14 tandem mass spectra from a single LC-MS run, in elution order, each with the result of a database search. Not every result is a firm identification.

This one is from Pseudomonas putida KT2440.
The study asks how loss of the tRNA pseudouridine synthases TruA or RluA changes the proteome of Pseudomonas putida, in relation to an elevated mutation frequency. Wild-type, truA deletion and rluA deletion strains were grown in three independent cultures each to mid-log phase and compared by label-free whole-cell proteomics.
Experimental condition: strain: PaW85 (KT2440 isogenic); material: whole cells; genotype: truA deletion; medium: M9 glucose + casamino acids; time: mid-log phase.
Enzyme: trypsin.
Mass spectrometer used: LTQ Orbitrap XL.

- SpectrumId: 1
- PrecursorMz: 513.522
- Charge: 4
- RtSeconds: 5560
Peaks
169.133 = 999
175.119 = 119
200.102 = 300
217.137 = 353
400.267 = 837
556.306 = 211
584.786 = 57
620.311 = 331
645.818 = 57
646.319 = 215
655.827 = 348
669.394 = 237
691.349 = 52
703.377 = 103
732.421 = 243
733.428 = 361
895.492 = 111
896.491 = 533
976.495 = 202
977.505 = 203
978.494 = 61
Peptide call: KVQAELAAAEQAHDGTALAR as its M+1 isotope 90%
Fragment annotation: 655.827 [y13²⁺], 620.311 [y12²⁺], 669.394 [b6], 556.306 [b5], 175.119 [y1], 703.377 [y7], 584.786 [y11²⁺], 691.349 [y14²⁺]

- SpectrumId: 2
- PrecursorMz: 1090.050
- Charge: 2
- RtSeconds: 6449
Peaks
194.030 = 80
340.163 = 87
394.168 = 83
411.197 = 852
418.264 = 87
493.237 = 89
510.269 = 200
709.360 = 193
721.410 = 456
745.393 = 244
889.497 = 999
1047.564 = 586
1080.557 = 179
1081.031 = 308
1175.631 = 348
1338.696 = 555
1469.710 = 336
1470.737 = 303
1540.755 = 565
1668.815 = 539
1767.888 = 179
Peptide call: NPQAVQAMYQGTPAPAHGLAR as its M+1 isotope 99%
Fragment annotation: 889.497 [y9], 411.197 [b4], 1047.564 [y11], 1540.755 [y15], 1338.696 [y13], 1668.815 [y16], 721.410 [y7], 1175.631 [y12], 1469.710 [y14], 1081.031 [precursor-NH3²⁺], 510.269 [b5], 709.360 [b7], 1767.888 [y17], 1080.557 [precursor-H2O²⁺], 493.237 [b5-NH3], 340.163 [b3], 394.168 [b4-NH3]

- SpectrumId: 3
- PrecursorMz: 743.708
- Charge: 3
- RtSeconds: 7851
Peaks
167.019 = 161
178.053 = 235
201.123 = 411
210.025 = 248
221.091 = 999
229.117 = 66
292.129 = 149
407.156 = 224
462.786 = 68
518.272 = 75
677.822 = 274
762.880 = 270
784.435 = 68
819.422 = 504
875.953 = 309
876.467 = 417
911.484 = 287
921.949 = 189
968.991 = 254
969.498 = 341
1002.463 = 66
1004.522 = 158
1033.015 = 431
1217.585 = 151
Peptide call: YGADALLAVHAQEADGKWQGK as its M+1 isotope 99%
Fragment annotation: 221.091 [b2], 819.422 [y15²⁺], 1033.015 [y20²⁺], 969.498 [y18²⁺ M+1], 875.953 [y16²⁺], 911.484 [y17²⁺], 677.822 [y12²⁺], 762.880 [y14²⁺], 968.991 [y18²⁺], 407.156 [b4], 1004.522 [y19²⁺], 1217.585 [y11], 292.129 [b3], 518.272 [y4]

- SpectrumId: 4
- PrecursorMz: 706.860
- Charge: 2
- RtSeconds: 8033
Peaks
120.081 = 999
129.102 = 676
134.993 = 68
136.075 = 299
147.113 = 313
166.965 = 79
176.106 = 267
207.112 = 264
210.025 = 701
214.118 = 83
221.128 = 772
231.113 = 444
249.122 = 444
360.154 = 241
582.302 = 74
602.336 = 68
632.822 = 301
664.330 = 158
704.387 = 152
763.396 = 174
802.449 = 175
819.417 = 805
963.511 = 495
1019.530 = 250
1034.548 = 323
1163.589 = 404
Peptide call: FTEASLVKEMEK as its M+1 isotope 99%
Fragment annotation: 120.081 [Imm-F], 221.128 [a2], 129.102 [y1-H2O], 963.511 [y8], 231.113 [b2-H2O], 249.122 [b2], 1163.589 [y10], 1034.548 [y9], 147.113 [y1], 632.822 [y11²⁺], 360.154 [b3-H2O], 763.396 [y6], 664.330 [y5], 582.302 [y10²⁺]

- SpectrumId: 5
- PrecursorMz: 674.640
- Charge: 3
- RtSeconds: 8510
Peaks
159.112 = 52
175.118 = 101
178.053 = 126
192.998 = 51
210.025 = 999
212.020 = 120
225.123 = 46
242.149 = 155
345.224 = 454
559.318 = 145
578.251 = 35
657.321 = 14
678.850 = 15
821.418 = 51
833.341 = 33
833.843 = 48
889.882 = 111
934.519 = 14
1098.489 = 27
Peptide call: LQIADEDHFEMISDNSR as its M+2 isotope 90%
Fragment annotation: 242.149 [b2], 889.882 [y15²⁺], 175.118 [y1], 833.843 [y14²⁺ M+1], 225.123 [b2-NH3], 578.251 [y5], 833.341 [y14²⁺], 1098.489 [y9]

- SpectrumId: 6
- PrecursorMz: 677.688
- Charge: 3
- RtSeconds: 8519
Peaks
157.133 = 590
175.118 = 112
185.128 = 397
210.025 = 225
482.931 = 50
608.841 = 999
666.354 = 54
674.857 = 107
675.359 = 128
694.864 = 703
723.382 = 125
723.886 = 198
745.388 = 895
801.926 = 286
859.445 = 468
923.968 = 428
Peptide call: ALEDLTGN[Deamidated]GVSLNTSLNRR 90%
Fragment annotation: 608.841 [y11²⁺], 745.388 [y14²⁺], 694.864 [y13²⁺], 157.133 [a2], 859.445 [y16²⁺], 923.968 [y17²⁺], 185.128 [b2], 801.926 [y15²⁺], 175.118 [y1], 666.354 [y12²⁺]

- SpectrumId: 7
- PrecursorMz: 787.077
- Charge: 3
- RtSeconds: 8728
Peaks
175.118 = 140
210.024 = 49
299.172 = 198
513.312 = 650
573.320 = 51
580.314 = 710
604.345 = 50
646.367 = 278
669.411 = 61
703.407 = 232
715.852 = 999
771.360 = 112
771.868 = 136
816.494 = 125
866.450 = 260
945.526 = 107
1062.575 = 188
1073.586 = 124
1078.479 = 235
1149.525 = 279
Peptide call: AFDHRLIDQSTQEIVETAKR as its M+2 isotope 80% / AFDHRLIDQ[Deamidated]STQEIVETAKR as its M+1 isotope 5%
A deamidated peptide is hard to tell from a heavier isotope of the unmodified one.
Fragment annotation, taking the likeliest candidate: 703.407 [y6], 175.118 [y1], 771.868 [b13²⁺ M+1], 816.494 [y7], 1073.586 [y9], 771.360 [b13²⁺], 945.526 [y8], 604.345 [y5]

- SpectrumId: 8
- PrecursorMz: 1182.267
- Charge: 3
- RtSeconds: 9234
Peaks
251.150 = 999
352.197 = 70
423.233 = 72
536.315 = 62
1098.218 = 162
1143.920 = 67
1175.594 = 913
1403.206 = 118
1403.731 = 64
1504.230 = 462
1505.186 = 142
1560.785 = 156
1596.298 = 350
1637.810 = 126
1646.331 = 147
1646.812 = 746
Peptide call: HLDGIC[Carbamidomethyl]HIYVSQHADLDKAWNVAFNAKTYR as its M+2 isotope 60%
Fragment annotation: 251.150 [b2], 1175.594 [precursor-H2O³⁺], 1646.812 [y28²⁺], 1504.230 [y25²⁺], 1560.785 [y26²⁺], 1637.810 [y28-H2O²⁺]

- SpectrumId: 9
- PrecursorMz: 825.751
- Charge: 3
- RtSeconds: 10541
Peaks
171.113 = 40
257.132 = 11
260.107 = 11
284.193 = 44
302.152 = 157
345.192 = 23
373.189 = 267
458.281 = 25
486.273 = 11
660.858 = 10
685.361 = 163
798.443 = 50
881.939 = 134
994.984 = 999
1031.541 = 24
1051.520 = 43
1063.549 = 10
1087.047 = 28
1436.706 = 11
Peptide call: GLMAIPEPTEDRATQEAAFASLR as its M+1 isotope 90%
Fragment annotation: 994.984 [y18²⁺], 373.189 [b4], 302.152 [b3], 881.939 [y16²⁺], 1051.520 [y19²⁺], 171.113 [b2], 1087.047 [y20²⁺], 458.281 [a5], 345.192 [a4], 486.273 [b5], 660.858 [y12²⁺]

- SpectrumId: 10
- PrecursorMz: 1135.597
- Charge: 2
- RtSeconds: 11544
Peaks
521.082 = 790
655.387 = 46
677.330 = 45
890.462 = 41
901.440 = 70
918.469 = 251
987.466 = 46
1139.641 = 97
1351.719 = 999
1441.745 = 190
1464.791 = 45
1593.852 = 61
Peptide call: TKFANDQIPDLEELGPLVNR as its M+1 isotope 90%
Fragment annotation: 1351.719 [y12], 918.469 [b8], 1139.641 [y10], 901.440 [b8-NH3], 655.387 [y6], 677.330 [b6], 1464.791 [y13]

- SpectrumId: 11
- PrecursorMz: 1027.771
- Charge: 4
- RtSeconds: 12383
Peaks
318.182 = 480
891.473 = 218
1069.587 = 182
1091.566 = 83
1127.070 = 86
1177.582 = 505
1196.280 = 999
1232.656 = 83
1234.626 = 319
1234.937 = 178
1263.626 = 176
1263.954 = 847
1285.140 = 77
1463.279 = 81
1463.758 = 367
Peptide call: GFLSDPYGSEKPLFTITAQNADQYKDKLSPGQLAMFK as its M+2 isotope 50% / GFLSDPYGSEKPLFTITAQN[Deamidated]ADQYKDKLSPGQLAMFK as its M+1 isotope 5%
A deamidated peptide is hard to tell from a heavier isotope of the unmodified one.
Fragment annotation, taking the likeliest candidate: 1196.280 [y32³⁺], 1263.954 [y34³⁺ M+1], 1177.582 [y21²⁺], 318.182 [b3], 1234.626 [y33³⁺], 891.473 [y8], 1263.626 [y34³⁺], 1127.070 [y20²⁺], 1091.566 [y19²⁺], 1463.279 [y26²⁺]

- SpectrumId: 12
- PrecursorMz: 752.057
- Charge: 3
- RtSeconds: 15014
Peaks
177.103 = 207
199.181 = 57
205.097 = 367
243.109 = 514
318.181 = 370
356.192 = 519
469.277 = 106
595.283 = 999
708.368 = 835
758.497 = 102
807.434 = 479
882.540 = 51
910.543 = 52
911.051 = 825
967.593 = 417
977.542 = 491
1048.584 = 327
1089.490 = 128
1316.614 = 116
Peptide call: NQLLGSM[Oxidation]TDEVAGLVLGNNYK as its M+2 isotope 90%
Fragment annotation: 595.283 [y5], 708.368 [y6], 356.192 [b3], 243.109 [b2], 977.542 [y9], 807.434 [y7], 1048.584 [y10], 469.277 [b4]

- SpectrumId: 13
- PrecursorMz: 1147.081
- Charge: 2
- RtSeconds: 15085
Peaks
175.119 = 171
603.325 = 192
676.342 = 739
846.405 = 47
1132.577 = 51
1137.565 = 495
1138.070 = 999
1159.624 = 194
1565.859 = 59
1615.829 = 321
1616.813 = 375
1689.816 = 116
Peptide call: RFGLEGGESLIPMLDEMIQR as its M+2 isotope 90%
Fragment annotation: 1138.070 [precursor-NH3²⁺ M+1], 676.342 [y5], 1137.565 [precursor-NH3²⁺], 1615.829 [b15], 1159.624 [b11], 603.325 [b5], 175.119 [y1], 846.405 [b8]

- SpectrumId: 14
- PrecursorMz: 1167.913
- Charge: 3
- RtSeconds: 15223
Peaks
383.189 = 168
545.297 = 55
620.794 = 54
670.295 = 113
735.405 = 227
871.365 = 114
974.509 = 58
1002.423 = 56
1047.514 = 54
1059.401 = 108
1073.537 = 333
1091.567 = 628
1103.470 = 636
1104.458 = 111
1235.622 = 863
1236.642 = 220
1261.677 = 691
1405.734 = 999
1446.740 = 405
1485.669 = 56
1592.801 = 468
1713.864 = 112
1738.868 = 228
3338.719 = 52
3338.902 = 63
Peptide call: TPGHPEYGYTPGVETTTGPLGQGIAN[Deamidated]AVGFALAEK 55%
Fragment annotation: 1261.677 [y13], 1103.470 [b10], 1091.567 [y11], 1446.740 [y15], 1073.537 [y22²⁺], 735.405 [y7], 383.189 [int PGVE], 1002.423 [b9], 1485.669 [b14]